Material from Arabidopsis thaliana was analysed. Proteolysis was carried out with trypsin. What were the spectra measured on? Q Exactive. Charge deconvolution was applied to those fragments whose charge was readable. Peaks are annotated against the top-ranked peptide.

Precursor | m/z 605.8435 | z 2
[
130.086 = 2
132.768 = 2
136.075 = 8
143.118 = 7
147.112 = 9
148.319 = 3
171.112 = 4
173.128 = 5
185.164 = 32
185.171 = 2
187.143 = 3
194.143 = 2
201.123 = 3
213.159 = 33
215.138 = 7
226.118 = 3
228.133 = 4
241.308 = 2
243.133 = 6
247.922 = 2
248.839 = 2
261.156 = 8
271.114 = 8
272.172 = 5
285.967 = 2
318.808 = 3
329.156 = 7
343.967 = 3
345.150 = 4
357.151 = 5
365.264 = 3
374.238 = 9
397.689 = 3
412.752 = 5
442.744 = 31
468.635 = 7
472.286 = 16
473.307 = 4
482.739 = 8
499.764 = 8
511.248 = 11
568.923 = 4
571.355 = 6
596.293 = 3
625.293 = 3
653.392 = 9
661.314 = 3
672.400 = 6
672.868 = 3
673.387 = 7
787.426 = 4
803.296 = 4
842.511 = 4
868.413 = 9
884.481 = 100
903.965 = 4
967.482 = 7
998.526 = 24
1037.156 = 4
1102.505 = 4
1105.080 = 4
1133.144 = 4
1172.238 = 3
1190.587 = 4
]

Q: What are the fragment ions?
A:
y1	147.11
y2	261.16
y3	374.24
y4	473.31
y6	673.39
y7	787.43
y8	884.48
y8²⁺	442.74
y9	998.53
y9²⁺	499.76
b2	213.16
y1-NH3	130.09
a2	185.16
LN internal	228.13
PNAEV internal	511.25

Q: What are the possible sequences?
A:
- VLNPNAEVLNK: 0.99